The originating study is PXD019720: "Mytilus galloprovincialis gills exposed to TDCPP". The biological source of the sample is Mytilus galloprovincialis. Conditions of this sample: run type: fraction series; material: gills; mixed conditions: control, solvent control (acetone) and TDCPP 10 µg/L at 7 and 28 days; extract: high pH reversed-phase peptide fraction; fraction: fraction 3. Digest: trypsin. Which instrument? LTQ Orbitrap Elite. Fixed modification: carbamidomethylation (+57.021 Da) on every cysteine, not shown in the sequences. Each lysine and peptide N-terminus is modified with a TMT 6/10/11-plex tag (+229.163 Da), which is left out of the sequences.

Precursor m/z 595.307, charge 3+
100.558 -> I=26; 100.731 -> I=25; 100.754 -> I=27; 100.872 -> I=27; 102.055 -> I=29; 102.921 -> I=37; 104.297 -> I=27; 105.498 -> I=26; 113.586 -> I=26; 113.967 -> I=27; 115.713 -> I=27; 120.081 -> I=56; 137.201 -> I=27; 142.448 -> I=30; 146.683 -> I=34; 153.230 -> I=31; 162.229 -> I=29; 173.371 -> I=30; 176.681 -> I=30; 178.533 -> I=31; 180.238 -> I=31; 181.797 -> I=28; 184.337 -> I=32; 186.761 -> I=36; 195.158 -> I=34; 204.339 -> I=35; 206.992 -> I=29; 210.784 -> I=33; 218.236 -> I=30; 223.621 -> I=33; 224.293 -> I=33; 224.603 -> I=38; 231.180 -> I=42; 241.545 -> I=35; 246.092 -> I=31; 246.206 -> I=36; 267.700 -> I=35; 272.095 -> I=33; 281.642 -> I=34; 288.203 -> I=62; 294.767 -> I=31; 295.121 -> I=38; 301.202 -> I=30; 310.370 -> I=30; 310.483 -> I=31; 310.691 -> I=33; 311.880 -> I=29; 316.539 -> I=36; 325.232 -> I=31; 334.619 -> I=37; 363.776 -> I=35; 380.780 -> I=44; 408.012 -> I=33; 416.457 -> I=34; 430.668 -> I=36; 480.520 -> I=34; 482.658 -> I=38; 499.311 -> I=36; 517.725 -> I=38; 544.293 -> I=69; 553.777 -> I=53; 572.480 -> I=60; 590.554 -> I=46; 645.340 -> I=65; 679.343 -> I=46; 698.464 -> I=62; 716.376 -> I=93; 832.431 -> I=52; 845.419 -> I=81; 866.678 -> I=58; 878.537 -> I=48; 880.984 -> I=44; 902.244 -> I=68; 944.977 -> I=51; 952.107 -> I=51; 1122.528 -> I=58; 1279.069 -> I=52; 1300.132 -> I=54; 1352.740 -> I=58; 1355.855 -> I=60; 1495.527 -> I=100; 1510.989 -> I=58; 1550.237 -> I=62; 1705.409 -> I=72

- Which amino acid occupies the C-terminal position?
  R, that is, arginine.

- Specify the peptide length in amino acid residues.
  The peptide is 13 residues long.

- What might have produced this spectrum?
  AQDTAELFFEDIR
Match confidence: 0.99

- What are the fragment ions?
  102.06  imm(E)
120.08  imm(F)
288.20  y2
544.29  b3
645.34  b4
679.34  y5
716.38  b5
845.42  b6

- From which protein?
  Long-chain-acyl-CoA dehydrogenase (MGAL_10B011038, A0A8B6FHR5), residues 321 to 333.

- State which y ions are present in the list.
  y2 and y5.